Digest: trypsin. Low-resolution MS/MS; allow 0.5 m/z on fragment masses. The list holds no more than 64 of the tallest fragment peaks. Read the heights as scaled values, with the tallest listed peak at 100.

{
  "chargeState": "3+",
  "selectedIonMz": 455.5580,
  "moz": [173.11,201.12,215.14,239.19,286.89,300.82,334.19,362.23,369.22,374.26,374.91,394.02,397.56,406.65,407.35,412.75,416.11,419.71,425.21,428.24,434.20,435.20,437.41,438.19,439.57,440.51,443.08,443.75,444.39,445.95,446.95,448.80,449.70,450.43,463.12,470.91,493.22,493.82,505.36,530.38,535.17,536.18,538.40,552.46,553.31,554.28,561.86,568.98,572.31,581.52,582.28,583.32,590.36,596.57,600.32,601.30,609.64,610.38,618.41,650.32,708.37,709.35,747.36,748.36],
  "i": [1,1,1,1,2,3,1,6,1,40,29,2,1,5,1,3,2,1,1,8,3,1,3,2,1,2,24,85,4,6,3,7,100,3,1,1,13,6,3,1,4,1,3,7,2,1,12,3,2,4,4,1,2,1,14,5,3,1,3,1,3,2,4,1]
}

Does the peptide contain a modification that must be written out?
No, none.

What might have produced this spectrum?
- EIHTHPDQYPK 99%

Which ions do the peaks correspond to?
535.17 is y_4 | 747.36 is y_6 | 374.26 is y_6(2+) | 443.08 is y_7(2+) | 493.22 is y_8(2+) | 561.86 is y_9(2+) | 362.23 is b_3-18 | 600.32 is b_5-18 | 449.70 is p-18(3+) | 536.18 is y_4+i | 601.30 is b_5-18+i | 748.36 is y_6+i

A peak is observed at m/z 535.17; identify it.
m/z 535.17 is y_4: the last 4 residues (QYPK), charge 1+.

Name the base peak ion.
What appears at m/z 449.70 is p-18(3+), namely the whole peptide after loss of water.

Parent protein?
Mitochondrial pyruvate carrier (A0A8W8JL13), residues 67 to 77.

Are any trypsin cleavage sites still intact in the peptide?
None.